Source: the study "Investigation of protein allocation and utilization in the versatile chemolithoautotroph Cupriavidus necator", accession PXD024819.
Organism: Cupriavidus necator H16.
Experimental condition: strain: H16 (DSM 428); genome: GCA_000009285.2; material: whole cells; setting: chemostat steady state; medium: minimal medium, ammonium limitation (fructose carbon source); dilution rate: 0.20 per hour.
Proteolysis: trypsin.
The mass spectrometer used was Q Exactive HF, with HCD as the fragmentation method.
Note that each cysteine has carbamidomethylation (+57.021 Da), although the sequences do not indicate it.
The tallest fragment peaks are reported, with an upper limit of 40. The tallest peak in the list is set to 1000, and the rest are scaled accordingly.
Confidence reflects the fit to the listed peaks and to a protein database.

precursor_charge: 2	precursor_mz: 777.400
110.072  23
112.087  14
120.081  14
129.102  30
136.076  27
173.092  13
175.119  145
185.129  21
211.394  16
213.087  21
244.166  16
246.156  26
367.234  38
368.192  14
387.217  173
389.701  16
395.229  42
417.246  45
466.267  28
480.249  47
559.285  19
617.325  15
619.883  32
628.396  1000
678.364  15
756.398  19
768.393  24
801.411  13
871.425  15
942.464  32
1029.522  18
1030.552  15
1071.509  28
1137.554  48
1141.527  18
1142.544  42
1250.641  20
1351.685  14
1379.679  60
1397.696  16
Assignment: [Gln->pyro-Glu]-QGIIAEADRAEIER
Probability: 99%
Modifications: cyclisation to pyroglutamate on the N-terminus
Share of listed intensity explained: 30%
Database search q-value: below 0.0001
From protein: Argininosuccinate lyase (argH, Q0K7M0)
Residues the ladder does not order: Q1-I4, A7-R9, A10-E11
Identified fragments:
mz,ion
112.087,R-NH3 immonium
175.119,y1
367.234,a4
395.229,b4
417.246,y3
466.267,b5
480.249,y8²⁺
617.325,y5
756.398,y6-NH3
768.393,parent-H2O²⁺
871.425,y7-NH3
942.464,y8-NH3
1071.509,y9-NH3
1137.554,b11
1142.544,y10-NH3
1250.641,b12
1351.685,a13
1379.679,b13